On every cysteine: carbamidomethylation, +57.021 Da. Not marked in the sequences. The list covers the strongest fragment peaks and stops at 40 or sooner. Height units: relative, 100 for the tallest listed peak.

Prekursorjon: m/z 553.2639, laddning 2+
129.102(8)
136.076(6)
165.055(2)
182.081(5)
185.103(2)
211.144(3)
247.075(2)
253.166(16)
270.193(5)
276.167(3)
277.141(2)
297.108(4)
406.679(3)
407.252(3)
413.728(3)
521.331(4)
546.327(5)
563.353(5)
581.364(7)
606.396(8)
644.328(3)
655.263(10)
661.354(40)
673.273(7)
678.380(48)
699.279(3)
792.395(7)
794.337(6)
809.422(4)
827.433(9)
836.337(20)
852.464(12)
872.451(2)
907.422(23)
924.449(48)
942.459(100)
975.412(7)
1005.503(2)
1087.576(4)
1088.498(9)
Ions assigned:
182.081	y1
297.108	y2
699.279	y5
836.337	y6
270.193	b2
407.252	b3
563.353	b4
678.380	b5
809.422	b6
924.449	b7
975.412	y7-NH3
253.166	b2-NH3
546.327	b4-NH3
661.354	b5-NH3
792.395	b6-NH3
907.422	b7-NH3
247.075	int DM
136.076	immonium Y
Candidate: IRHRDMDY
Confidence: 0.99
Mods: none | Precursor error: -0.2 ppm | Share of listed intensity explained: 55% | Backbone bonds with an ion: 6 of 7 | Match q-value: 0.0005 | Protein: Vitellogenin-6 (vit-6, P18948) | Location: 803-810 | Protein's organism: Caenorhabditis elegans | Order not fixed by the main ion series: I1-R2

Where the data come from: Derived from Caenorhabditis elegans. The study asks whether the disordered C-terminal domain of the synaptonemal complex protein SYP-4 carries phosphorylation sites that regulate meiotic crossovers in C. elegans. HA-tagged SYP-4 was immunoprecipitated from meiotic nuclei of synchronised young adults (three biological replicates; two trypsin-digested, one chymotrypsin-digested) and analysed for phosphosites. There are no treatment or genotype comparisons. Recorded for this sample: strain: syp-4::ha(ie29); gfp::cosa-1(meIs8); genotype: HA-tagged SYP-4, GFP-tagged COSA-1; material: meiotic nuclei from germline; time: young adult (48 hours after L1); medium: peptone-enriched nematode growth medium with E. coli OP50; treatment: bait: anti-HA antibody (SYP-4::HA); extract: anti-HA immunoprecipitation, in-gel digestion. The digest was prepared with chymotrypsin.